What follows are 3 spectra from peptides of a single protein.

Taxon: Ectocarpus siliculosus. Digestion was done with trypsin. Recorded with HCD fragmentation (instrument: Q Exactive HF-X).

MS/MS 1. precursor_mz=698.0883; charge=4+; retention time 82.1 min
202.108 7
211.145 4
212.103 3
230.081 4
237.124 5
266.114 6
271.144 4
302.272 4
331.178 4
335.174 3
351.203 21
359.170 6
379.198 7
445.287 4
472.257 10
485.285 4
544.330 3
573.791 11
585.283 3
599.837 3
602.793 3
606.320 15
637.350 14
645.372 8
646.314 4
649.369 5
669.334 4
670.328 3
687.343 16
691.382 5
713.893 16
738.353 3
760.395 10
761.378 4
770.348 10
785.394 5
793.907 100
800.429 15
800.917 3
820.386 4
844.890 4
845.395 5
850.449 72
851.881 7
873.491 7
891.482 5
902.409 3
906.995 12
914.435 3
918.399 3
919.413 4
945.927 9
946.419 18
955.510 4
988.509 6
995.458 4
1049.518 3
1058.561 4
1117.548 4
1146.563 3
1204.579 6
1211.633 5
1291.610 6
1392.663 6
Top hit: PGGFISQLVSTYM[Oxidation]TSSEDLDAEAAKR
Estimated confidence: confident
Peak annotations:
687.34  b7
800.43  b8
472.26  b5
760.40  y7
770.35  y14(2+)
945.93  y17(2+)
645.37  y6
851.88  y15(2+)
873.49  y8
988.51  y9
1204.58  y11
359.17  b4
1291.61  y12
1392.66  y13
646.31  y12(2+)
331.18  a4
1117.55  y10
669.33  b7-H2O
445.29  y4
995.46  y18(2+)
602.79  y11(2+)
670.33  b7-NH3
902.41  y16(2+)
738.35  y14-CH4SO(2+)
212.10  b3

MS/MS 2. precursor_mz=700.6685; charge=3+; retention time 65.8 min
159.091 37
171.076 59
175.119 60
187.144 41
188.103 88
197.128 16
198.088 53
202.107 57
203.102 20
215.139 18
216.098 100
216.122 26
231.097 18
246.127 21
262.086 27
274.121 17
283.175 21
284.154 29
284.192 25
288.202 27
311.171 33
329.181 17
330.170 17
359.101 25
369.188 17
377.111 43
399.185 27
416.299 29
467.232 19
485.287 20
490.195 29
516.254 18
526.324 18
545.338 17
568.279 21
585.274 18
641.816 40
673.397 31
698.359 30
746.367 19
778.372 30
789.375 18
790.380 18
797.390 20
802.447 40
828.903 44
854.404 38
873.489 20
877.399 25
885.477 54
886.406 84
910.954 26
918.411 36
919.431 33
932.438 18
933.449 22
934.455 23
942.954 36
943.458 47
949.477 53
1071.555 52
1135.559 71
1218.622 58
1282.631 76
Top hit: NTIDTC[Carbamidomethyl]IFWM[Oxidation]EQEKLR
Estimated confidence: confident
Peak annotations:
216.10  b2
188.10  a2
886.41  y13(2+)
1282.63  y9
1135.56  y8
175.12  y1
1218.62  y9-CH4SO
885.48  y7-CH4SO
198.09  b2-H2O
949.48  y7
1071.56  y8-CH4SO
943.46  y14(2+) isotope
828.90  y12(2+)
377.11  internal-DTC[Carbamidomethyl]
187.14  internal-TI-CO
802.45  y6
641.82  y9(2+)
159.09  imm. W
942.95  y14(2+)
311.17  b3-H2O
673.40  y5
698.36  y10(2+)
778.37  y11(2+)
416.30  y3
490.20  internal-IDTC[Carbamidomethyl]
262.09  internal-TC[Carbamidomethyl]
288.20  y2
910.95  y14-CH4SO(2+)
359.10  internal-DTC[Carbamidomethyl]-H2O
877.40  y13-H2O(2+)
568.28  y8(2+)
246.13  internal-C[Carbamidomethyl]I-CO
215.14  internal-TI
932.44  y7-NH3
274.12  internal-C[Carbamidomethyl]I
545.34  y4
329.18  b3
197.13  internal-TI-H2O

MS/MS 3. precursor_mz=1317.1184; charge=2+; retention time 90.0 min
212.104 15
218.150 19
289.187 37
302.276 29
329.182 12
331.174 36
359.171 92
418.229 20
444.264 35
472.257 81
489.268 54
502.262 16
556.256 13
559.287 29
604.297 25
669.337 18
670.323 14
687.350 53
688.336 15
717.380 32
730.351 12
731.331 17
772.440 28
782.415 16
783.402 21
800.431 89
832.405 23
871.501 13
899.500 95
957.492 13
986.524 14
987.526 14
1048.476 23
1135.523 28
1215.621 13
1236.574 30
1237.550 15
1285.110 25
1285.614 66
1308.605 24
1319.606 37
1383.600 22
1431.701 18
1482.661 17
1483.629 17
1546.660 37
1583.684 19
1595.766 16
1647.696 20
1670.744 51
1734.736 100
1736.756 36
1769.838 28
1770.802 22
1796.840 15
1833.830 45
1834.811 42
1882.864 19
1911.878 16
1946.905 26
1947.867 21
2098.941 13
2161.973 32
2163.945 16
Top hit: PGGFISQLVSTYM[Oxidation]TSSEDLDAEAAK
Estimated confidence: confident
Peak annotations:
1734.74  y16
899.50  b9
359.17  b4
800.43  b8
472.26  b5
489.27  y5
687.35  b7
1670.74  y16-CH4SO
1833.83  y17
1319.61  y13-CH4SO
1546.66  y14
289.19  y3
331.17  a4
444.26  a5
717.38  y7
2161.97  y20
1236.57  y12
559.29  b6
772.44  a8
1135.52  y11
1946.91  y18
604.30  y6
1308.61  parent-NH3(2+)
832.41  y8
1048.48  y10
1383.60  y13
783.40  b8-NH3
1647.70  y15
418.23  y4
218.15  y2
669.34  b7-H2O
1482.66  y14-CH4SO
782.42  b8-H2O
212.10  b3
670.32  b7-NH3
987.53  b10 isotope
986.52  b10
871.50  a9
329.18  internal-ISQ

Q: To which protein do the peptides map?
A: Uncharacterized protein (Esi_0220_0016, D8LIM4).

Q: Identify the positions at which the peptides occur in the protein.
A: PGGFISQLVSTYMTSSEDLDAEAAK (2-26), PGGFISQLVSTYMTSSEDLDAEAAKR (2-27), NTIDTCIFWMEQEKLR (84-99).

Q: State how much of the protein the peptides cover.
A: A total of 42 of 114 residues (37%).